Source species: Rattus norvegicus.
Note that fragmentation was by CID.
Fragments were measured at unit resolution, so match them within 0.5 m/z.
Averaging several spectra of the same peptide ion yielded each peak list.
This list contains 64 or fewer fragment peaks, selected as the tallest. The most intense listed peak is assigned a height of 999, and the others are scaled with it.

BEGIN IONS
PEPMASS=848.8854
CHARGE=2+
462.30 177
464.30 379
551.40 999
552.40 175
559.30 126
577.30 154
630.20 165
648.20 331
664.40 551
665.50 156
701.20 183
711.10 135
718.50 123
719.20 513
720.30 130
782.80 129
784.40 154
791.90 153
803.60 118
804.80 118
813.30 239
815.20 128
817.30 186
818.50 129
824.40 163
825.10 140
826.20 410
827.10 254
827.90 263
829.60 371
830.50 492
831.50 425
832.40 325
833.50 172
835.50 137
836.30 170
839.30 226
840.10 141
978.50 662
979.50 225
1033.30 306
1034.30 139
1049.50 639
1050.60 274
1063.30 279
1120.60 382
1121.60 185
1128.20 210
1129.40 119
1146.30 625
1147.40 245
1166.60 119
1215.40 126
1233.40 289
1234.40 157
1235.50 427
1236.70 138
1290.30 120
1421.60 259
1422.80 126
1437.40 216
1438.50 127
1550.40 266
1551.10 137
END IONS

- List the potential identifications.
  {"DC(cam)GEDAAQWISGFLK": 0.99}

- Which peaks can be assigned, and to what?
  m/z 551.40: y5
m/z 978.50: y8
m/z 1049.50: y9
m/z 1146.30: b10
m/z 664.40: y6
m/z 719.20: b7
m/z 1235.50: y11
m/z 1120.60: y10
m/z 464.30: y4
m/z 648.20: b6
m/z 1033.30: b9
m/z 1233.40: b11
m/z 1050.60: y9 iso1
m/z 1421.60: y13
m/z 1147.40: b10 iso1
m/z 979.50: y8 iso1
m/z 1437.40: b13
m/z 1121.60: y10 iso1
m/z 701.20: b7-H2O
m/z 462.30: b4
m/z 552.40: y5 iso1
m/z 630.20: b6-H2O
m/z 1234.40: b11 iso1
m/z 665.50: y6 iso1
m/z 577.30: b5
m/z 1034.30: b9 iso1
m/z 1236.70: y11 iso1
m/z 720.30: b7 iso1
m/z 1438.50: b13 iso1
m/z 1215.40: b11-H2O
m/z 1290.30: b12

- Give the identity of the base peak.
  The signal at m/z 551.40 is annotated y5: the last 5 residues (SGFLK), charge 1+.

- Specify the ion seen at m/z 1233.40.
  That's b11 at m/z 1233.40, in other words the first 11 residues (DCGEDAAQWIS), charge 1+.